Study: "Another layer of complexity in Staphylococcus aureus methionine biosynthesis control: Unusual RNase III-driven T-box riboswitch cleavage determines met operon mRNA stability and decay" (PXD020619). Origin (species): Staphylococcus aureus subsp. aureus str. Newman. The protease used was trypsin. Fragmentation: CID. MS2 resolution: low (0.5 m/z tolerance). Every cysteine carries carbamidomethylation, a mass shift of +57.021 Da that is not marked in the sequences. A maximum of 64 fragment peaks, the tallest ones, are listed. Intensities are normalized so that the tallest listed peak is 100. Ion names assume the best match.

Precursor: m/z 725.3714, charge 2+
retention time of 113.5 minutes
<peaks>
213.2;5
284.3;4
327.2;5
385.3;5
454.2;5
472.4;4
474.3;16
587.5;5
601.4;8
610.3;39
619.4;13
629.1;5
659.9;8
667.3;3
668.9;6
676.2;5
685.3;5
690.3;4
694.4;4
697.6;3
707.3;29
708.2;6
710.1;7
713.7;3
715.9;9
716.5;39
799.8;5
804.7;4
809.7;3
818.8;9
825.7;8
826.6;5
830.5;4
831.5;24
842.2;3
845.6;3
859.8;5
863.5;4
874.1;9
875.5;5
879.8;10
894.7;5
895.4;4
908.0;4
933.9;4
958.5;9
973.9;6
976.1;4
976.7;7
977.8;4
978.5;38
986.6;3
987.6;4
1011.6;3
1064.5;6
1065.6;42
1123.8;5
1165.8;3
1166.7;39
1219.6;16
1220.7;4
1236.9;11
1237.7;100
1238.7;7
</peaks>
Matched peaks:
m/z 213.2: b2
m/z 284.3: b3
m/z 327.2: y3
m/z 385.3: b4
m/z 472.4: b5
m/z 474.3: y4
m/z 587.5: y5
m/z 601.4: b6-H2O
m/z 610.3: y11-H2O(2+)
m/z 619.4: b6 or y11(2+)
m/z 659.9: y12-H2O(2+)
m/z 668.9: y12(2+)
m/z 831.5: y7
m/z 845.6: b8-H2O
m/z 863.5: b8
m/z 958.5: b9-H2O
m/z 976.7: b9
m/z 977.8: b9 isotope
m/z 978.5: y8
m/z 1065.6: y9
m/z 1123.8: b10
m/z 1166.7: y10
m/z 1219.6: y11-H2O
m/z 1237.7: y11
m/z 1238.7: b11
Candidate sequences:
- IVATSFDEIFDGK[Label:13C(6)15N(2)] (prob. 0.99)
Elemental formula: C60[13C]6H100N12[15N]2O22
Calculated mass: 1448.7279 Da
Precursor error: +0.3 ppm
Explained intensity: 61%
Bond coverage: 10 of 12
Protein: ATP-dependent 6-phosphofructokinase (pfkA, A6QHN3)
Location: 293-305
Protein's organism: Staphylococcus aureus
Measured neutral mass: 1448.728 Da
Residues whose order the peaks leave open: D7-E8, G12-K13